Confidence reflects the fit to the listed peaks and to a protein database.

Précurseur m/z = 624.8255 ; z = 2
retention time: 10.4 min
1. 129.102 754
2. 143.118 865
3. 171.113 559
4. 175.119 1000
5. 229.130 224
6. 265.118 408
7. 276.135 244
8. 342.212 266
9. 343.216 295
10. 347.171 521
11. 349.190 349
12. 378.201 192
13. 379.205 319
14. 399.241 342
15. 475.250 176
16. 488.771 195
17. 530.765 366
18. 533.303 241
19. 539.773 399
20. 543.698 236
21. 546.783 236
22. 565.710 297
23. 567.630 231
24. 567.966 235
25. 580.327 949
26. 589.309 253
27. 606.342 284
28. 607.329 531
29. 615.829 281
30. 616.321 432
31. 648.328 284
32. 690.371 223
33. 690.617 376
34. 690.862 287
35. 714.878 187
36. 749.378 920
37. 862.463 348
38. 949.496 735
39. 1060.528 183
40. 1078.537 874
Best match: AVESLTDEKTR (prob. 99%)
Elemental formula: C51H89N15O21 | Theoretical neutral mass: 1247.6357 Da | Mass error: +0.6 ppm | Intensity explained: 45% | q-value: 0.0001 | From protein: Glycosyl transferase group 1 (Amuc_0637, B2UPJ7) | Precursor neutral mass: 1247.636 Da
Annotation: y1 at 175.119 | y4 at 533.303 | y5 at 648.328 | y6 at 749.378 | y7 at 862.463 | y8 at 949.496 | y8(2+) at 475.250 | y9 at 1078.537 | y9(2+) at 539.773 | y10(2+) at 589.309 | b2 at 171.113 | y9-H2O at 1060.528 | y9-H2O(2+) at 530.765 | a2 at 143.118

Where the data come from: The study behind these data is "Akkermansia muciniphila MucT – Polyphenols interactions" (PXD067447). organism=Akkermansia muciniphila ATCC BAA-835. Sample conditions: strain: MucT (ATCC BAA-835); material: cells; medium: basal medium; treatment: vehicle control; time: 12 h. Proteins were digested with trypsin. Spectra from Orbitrap Exploris 480, fragmentation method HCD.